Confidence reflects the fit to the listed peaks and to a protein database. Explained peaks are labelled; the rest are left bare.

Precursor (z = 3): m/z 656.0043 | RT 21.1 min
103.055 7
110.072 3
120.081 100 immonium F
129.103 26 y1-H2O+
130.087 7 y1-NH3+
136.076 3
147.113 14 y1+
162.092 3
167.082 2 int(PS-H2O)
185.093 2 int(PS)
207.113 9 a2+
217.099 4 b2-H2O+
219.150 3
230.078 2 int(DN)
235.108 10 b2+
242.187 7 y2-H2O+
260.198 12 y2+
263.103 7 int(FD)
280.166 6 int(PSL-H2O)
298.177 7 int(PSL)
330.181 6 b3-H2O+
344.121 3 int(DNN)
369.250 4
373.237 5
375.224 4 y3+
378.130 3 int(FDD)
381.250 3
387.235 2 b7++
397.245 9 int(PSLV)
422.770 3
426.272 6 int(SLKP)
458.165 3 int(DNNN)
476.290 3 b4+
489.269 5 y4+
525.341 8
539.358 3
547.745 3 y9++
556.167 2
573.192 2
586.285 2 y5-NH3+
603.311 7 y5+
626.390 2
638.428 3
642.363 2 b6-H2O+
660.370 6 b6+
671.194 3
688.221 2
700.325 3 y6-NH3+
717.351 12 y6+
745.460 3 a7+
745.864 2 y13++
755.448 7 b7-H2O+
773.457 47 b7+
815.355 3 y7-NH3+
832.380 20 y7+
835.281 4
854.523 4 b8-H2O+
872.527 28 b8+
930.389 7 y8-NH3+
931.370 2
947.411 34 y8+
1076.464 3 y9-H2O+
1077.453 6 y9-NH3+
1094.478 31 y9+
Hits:
#1 FSLKPSLVFDDNNNDIK (99%)
PTMs: none
Elemental formula: C88H136N22O29
Precursor mass error: +3.4 ppm
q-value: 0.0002
Organism: Plasmodium falciparum
Stretches of unproven order: F1-S2, L3-K4, P5-S6

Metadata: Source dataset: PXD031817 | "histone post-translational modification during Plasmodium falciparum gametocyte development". The sample comes from Plasmodium falciparum 3D7. The study characterizes histone post-translational modifications in Plasmodium falciparum gametocytes across development. Histones were extracted from early (day 4, stage II), middle (day 8, stage III-IV) and late (day 12, stage V) gametocytes and analysed by mass spectrometry. The sample: strain: 3D7; material: gametocytes; extract: acid-extracted histones, in-gel digest. The digest was prepared with trypsin. The peptides were measured on Q Exactive Plus.